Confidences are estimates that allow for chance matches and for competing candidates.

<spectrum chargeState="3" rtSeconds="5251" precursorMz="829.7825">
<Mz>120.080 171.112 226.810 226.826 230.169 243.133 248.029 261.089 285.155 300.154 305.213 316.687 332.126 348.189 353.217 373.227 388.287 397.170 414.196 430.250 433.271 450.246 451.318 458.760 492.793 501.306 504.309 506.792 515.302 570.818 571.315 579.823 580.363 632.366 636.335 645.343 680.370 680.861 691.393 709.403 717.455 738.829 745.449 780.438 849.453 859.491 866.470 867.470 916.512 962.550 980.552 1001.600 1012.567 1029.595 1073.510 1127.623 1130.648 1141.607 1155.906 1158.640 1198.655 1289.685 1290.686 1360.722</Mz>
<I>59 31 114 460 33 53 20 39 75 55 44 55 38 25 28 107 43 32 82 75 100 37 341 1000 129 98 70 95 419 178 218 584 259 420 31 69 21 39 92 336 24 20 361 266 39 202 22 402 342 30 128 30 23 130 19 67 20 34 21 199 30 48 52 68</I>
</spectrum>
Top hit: [+304.2071]-QAQINGLEMAFLSAEEK[+304.2071]
Confidence: confident, 99%
PTMs: a TMTpro tag on the N-terminus and a TMTpro tag on K17
Chemical formula: C97[13C]14H181N23[15N]4O34S
Intensity explained: 54%
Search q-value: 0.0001
Precursor neutral mass: 2486.326 Da
Stretches of unproven order: none
Ion assignments: 120.080: imm. F; 171.112: int GL; 243.133: int LE; 261.089: int EM; 285.155: int ING; 300.154: int GLE; 305.213: tag ion; 332.126: int EMA; 348.189: int FLS; 414.196: int NGLE; 433.271: b1; 451.318: y1; 504.309: b2; 580.363: y2; 632.366: b3; 691.393: y3-H2O; 709.403: y3; 717.455: a4; 745.449: b4; 780.438: y4; 849.453: y5-H2O; 859.491: b5; 867.470: y5; 916.512: b6; 962.550: y6-H2O; 980.552: y6; 1001.600: a7; 1012.567: b7-NH3; 1029.595: b7; 1127.623: y7; 1130.648: a8; 1141.607: b8-NH3; 1158.640: b8; 1198.655: y8; 1289.685: b9; 1290.686: b9 iso1; 1360.722: b10

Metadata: Protein cleavage by trypsin. Measurements were performed with Orbitrap Fusion Lumos as the instrument.